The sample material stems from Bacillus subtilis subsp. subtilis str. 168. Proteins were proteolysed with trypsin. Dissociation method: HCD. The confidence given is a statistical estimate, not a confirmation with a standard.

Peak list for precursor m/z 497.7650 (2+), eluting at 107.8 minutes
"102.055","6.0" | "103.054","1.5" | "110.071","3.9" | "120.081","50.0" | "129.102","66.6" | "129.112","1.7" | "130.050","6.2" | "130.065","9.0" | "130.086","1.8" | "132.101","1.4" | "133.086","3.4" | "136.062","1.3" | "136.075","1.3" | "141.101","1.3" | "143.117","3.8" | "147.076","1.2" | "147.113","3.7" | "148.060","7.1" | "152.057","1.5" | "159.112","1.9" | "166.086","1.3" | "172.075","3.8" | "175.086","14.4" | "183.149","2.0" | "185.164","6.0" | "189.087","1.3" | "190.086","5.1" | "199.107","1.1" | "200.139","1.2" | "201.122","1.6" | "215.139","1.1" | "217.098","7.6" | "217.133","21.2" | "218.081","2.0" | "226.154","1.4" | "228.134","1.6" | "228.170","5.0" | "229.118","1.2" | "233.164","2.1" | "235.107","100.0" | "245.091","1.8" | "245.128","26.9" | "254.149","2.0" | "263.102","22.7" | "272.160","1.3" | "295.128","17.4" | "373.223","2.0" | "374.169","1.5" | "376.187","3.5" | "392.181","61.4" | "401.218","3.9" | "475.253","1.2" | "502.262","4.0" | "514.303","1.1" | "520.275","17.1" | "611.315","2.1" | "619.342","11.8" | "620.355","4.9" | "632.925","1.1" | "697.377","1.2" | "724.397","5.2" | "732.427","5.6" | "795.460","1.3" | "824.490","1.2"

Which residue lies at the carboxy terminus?
The residue is glutamate (E).

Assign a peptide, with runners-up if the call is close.
DFIVKPFE
Probability correct: 99%

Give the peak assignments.
immonium E at 102.055, immonium F at 120.081, y1-H2O at 130.050, y1 at 148.060, PF-CO internal at 217.133, KP internal at 226.154, VK internal at 228.170, a2 at 235.107, b2-H2O at 245.091, PF internal at 245.128, b2 at 263.102, y2 at 295.128, KPF internal at 373.223, y3-H2O at 374.169, b3 at 376.187, y3 at 392.181, b4 at 475.253, y4-H2O at 502.262, y4 at 520.275, y5 at 619.342, y6 at 732.427

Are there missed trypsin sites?
No missed cleavages.

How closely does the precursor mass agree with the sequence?
Calculation gives m/z 497.7658, hence an error of -1.7 ppm.

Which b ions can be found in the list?
b2, b3 and b4.

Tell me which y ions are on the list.
y1, y2, y3, y4, y5 and y6.